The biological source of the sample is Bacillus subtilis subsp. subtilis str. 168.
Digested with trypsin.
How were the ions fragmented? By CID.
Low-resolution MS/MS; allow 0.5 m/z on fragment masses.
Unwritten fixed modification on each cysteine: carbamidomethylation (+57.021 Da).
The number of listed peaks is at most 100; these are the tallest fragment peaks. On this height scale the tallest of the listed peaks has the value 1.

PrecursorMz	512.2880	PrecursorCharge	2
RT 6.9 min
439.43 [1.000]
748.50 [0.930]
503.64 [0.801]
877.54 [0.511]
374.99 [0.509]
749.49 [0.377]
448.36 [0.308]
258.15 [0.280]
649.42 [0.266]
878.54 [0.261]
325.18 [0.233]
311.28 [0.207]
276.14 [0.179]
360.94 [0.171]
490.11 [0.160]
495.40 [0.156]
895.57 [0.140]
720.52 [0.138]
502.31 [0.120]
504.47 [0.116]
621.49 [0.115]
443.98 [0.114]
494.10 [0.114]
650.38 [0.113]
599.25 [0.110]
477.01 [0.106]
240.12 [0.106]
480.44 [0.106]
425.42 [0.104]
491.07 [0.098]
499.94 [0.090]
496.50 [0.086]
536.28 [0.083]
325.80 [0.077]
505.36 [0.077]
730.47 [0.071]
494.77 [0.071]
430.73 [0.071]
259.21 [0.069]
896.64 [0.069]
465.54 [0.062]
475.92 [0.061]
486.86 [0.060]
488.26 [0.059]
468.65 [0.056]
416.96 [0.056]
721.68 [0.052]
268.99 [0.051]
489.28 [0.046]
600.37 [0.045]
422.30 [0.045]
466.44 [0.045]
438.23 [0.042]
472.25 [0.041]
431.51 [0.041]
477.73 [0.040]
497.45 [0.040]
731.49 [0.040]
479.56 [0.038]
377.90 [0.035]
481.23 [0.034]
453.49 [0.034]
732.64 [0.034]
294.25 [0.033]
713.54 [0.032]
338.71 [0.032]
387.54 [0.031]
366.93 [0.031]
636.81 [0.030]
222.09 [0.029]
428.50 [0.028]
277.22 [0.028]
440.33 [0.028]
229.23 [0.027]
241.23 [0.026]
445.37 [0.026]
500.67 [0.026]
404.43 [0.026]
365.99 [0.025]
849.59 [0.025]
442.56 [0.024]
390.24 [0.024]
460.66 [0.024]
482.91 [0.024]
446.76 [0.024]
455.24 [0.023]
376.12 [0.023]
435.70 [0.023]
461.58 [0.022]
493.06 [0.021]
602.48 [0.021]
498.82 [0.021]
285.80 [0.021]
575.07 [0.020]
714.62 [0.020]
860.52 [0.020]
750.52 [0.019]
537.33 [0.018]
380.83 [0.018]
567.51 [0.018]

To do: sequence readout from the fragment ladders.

A precursor at m/z 512.2880 with charge 2+ means a neutral mass of 1022.561 Da.

b series, read from the N-terminus, starting from a proton (1.007):
b2 294.25: +293.24 = a gap (could be H + R, in either order)
b3 422.30: +128.05 = K/Q
b4 536.28: +113.98 = N
b5 649.42: +113.14 = L/I
b6 748.50: +99.08 = V
b7 877.54: +129.04 = E
MH+ minus water minus the last b ion: 128.02 = K/Q

Putting the steps together: {293.24}(K/Q)NLVE(K/Q). This is not a full sequence. L stands for leucine or isoleucine, which have the same mass.

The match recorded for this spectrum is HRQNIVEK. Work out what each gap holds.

HR weighs 293.160, for the gap of 293.24.
Its calculated mass is 1022.562 Da, and the precursor gives 1022.561.

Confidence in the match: 0.99
Labelled peaks: 258.15 is y2-H2O, 276.14 is y2 or b2-H2O, 294.25 is b2, 374.99 is b6^2+, 422.30 is b3, 439.43 is b7^2+, 443.98 is y7^2+, 503.64 is precursor-H2O^2+, 536.28 is b4, 537.33 is b4 isotope, 602.48 is y5, 649.42 is b5, 650.38 is b5 isotope, 720.52 is a6, 748.50 is b6, 749.49 is b6 isotope, 860.52 is b7-NH3, 877.54 is b7, 878.54 is b7 isotope